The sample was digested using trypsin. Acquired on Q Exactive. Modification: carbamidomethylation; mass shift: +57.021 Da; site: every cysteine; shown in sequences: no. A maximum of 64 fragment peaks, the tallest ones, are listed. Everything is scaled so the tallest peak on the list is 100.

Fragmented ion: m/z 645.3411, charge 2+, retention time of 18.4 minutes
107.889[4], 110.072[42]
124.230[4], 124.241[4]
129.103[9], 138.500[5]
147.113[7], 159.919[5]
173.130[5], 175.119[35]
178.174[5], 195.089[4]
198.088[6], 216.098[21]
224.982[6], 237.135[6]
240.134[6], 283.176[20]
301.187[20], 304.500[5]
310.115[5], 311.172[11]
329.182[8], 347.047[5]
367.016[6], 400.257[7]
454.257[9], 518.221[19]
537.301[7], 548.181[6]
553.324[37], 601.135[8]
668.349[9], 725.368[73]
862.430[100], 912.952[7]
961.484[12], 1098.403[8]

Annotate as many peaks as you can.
[(110.072, "Imm-H"), (175.119, "y1"), (195.089, "HG internal"), (198.088, "b3-H2O"), (216.098, "b3"), (237.135, "VH internal"), (301.187, "a4"), (310.115, "HGD internal"), (311.172, "b4-H2O"), (329.182, "b4"), (454.257, "y4"), (553.324, "y5"), (668.349, "y6"), (725.368, "y7"), (862.430, "y8"), (961.484, "y9")]

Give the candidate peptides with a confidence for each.
AGSIVHGDVHAAR, 99%

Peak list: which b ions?
b3 and b4.

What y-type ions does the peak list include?
y1, y4, y5, y6, y7, y8 and y9.